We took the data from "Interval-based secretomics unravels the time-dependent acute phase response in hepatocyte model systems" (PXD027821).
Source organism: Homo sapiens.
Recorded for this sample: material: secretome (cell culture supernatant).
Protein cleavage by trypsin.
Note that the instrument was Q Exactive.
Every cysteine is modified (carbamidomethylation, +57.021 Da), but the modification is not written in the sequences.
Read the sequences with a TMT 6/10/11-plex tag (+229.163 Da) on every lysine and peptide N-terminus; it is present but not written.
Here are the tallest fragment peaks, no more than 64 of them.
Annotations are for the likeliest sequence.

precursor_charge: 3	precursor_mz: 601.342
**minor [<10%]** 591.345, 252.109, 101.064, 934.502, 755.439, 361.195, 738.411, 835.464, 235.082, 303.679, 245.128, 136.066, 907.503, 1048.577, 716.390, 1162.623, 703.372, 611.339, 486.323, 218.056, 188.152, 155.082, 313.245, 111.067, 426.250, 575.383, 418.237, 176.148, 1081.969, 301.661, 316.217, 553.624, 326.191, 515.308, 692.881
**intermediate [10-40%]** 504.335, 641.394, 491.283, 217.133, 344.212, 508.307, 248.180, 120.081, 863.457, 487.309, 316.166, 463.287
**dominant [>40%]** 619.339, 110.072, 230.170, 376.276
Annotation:
* 619.339 = b3
* 110.072 = H immonium
* 230.170 = intact tag
* 376.276 = y1
* 504.335 = y2
* 641.394 = y3
* 491.283 = b2
* 217.133 = internal PF-CO
* 344.212 = b1
* 120.081 = F immonium
* 863.457 = b5
* 487.309 = y2-NH3
* 316.166 = internal PFA
* 463.287 = a2
* 591.345 = a3
* 252.109 = internal NH
* 934.502 = b6
* 755.439 = y4
* 738.411 = y4-NH3
* 835.464 = a5
* 245.128 = internal PF
* 716.390 = b4
* 486.323 = y2-H2O
* 426.250 = y5-NH3(2+)
* 316.217 = a1
Putative peptide: NFQPFALNHQK 99%
Chemical formula: C78[13C]8H130N20[15N]2O20 | Calculated monoisotopic mass: 1801.0041 Da | Share of listed intensity explained: 81% | Bonds covered: 10 of 10 | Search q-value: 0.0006 | Organism: Homo sapiens | Order not shown by the fragments: none